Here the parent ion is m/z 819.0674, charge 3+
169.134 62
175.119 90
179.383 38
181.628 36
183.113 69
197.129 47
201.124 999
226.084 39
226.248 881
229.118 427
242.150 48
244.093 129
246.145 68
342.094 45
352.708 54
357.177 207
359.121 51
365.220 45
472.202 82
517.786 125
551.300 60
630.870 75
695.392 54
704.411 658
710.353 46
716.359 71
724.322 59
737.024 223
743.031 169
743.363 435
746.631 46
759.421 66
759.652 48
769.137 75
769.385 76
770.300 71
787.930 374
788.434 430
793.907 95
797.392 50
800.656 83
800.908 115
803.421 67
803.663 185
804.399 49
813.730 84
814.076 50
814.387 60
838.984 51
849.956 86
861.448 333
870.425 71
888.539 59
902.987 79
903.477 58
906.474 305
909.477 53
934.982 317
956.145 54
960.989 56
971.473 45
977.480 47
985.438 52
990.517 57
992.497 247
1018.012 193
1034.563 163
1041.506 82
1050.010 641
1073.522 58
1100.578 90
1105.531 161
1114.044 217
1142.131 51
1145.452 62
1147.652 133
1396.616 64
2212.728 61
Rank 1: DLQDDFM[+15.9949]GGAEIIKSDPVVSFR, probability 99%
PTMs: oxidation on M7
Molecular formula: C107H167N27O37S
Error: +2.7 ppm
Bond coverage: 14 of 21
Source protein: Elongation factor 2 (LOS1, Q9ASR1)
Position in protein: 544-565
What each peak is: 169.134 = internal PV-CO, 175.119 = y1, 197.129 = internal PV, 201.124 = a2, 229.118 = b2, 242.150 = internal LQ, 244.093 = internal QD, 352.708 = y6++, 357.177 = b3, 359.121 = internal QDD, 472.202 = b4, 517.786 = y9++, 630.870 = y11++, 695.392 = y12++, 704.411 = y6, 743.031 = y20+++, 743.363 = y20+++ iso1, 759.421 = y14++, 787.930 = y15++, 788.434 = y15++ iso1, 861.448 = y16++, 902.987 = y17-CH4SO++, 906.474 = y8, 934.982 = y17++, 992.497 = y18++, 1018.012 = y19-CH4SO++, 1034.563 = y9, 1041.506 = y19-NH3++, 1050.010 = y19++, 1105.531 = y20-NH3++, 1114.044 = y20++, 1147.652 = y10

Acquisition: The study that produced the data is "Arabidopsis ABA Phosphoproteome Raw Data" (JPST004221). The sample analysed here came from Arabidopsis thaliana. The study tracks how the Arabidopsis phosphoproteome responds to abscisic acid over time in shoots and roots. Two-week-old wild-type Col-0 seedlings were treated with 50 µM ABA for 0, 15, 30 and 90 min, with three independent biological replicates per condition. Recorded for this sample: strain: Col-0; genotype: wild type; material: shoot; treatment: abscisic acid (ABA); dose: 50 µM; time: 90 min; extract: phosphopeptide enrichment (HAMMOC). Digestion was done with trypsin. The measurements used Q Exactive as the mass spectrometer and HCD for fragmentation.